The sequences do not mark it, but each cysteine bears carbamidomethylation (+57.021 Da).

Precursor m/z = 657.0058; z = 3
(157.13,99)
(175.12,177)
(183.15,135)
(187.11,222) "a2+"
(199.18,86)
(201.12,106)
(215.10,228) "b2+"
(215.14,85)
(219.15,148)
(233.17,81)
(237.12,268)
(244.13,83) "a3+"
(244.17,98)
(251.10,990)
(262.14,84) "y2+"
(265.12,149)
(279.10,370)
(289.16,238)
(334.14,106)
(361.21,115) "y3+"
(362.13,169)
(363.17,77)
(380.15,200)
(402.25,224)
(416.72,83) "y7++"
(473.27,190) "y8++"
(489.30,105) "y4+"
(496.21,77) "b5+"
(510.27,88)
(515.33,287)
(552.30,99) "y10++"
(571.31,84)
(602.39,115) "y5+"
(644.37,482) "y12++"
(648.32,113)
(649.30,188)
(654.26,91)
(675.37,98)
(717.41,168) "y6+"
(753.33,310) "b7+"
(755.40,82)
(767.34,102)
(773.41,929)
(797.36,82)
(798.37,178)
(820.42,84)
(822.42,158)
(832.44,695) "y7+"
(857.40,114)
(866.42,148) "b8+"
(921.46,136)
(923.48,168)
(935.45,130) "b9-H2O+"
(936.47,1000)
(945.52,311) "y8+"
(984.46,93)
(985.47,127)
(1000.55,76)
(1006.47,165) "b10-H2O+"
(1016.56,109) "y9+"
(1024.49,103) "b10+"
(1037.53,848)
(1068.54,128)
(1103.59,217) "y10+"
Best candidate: VDGHSWALSAIDDLKVDK 99%
Modified residues: none; Molecular formula: C87H137N23O29; Calculated monoisotopic mass: 1967.9953 Da; Share of listed intensity explained: 32%; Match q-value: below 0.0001; Source protein: Nuclear pore complex protein Nup155 (Nup155, A0A8C2N6I4); Residues: 455-472; Organism: Cricetulus griseus; Measured neutral mass: 1967.996 Da; Order not fixed by the main ion series: V1-D2, G3-S5, D17-K18

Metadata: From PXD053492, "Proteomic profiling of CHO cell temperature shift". Origin (species): Cricetulus griseus. The sample: strain: CHO-K1 (monoclonal antibody producing); material: cells; medium: SFM-II; treatment: 37 °C (no shift). Protease: trypsin. Fragmentation by HCD; spectra measured on Orbitrap Eclipse.